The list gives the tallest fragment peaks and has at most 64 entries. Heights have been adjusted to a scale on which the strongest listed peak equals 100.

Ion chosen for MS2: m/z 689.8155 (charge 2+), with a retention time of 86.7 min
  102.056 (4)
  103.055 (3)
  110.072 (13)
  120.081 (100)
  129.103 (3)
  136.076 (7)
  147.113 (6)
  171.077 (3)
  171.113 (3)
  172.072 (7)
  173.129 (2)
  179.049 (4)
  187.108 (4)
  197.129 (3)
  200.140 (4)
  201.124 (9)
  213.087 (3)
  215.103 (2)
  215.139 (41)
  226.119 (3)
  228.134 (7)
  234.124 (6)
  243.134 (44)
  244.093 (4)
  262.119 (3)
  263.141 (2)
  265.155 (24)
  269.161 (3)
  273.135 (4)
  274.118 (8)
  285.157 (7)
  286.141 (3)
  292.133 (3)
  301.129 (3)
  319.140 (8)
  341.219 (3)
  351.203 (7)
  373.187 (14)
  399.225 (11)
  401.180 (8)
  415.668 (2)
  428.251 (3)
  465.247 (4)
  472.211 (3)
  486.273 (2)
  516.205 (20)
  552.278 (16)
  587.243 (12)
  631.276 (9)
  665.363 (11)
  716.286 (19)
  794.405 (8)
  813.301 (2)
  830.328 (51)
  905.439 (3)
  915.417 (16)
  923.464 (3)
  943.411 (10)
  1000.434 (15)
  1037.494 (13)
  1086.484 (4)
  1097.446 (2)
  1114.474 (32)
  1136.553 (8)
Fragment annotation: 265.155: y2; 401.180: b3; 516.205: b4; 587.243: b5; 716.286: b6; 830.328: b7; 415.668: b7++; 943.411: b8; 472.211: b8++; 1000.434: b9; 1114.474: b10; 631.276: b11++; 813.301: b7-NH3; 1097.446: b10-NH3; 373.187: a3; 915.417: a8; 1086.484: a10; 171.113: internal-LG; 172.072: internal-GN; 200.140: internal-NL-CO; 228.134: internal-NL; 234.124: internal-NF-CO; 244.093: internal-EN; 262.119: internal-NF; 285.157: internal-NLG; 319.140: internal-GNF; 102.056: imm. E; 120.081: imm. F
Candidate peptides:
* RDEDAENLGNFV (99%)
Error: +0.3 ppm; Intensity explained: 60%; Backbone bonds with an ion: 9 of 11; Species: Homo sapiens; Order not shown by the fragments: R1-E3

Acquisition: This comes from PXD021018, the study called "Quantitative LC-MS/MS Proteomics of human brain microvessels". Species of origin: Homo sapiens. The digest was prepared with trypsin. Instrument: Q Exactive HF (fragmentation by HCD).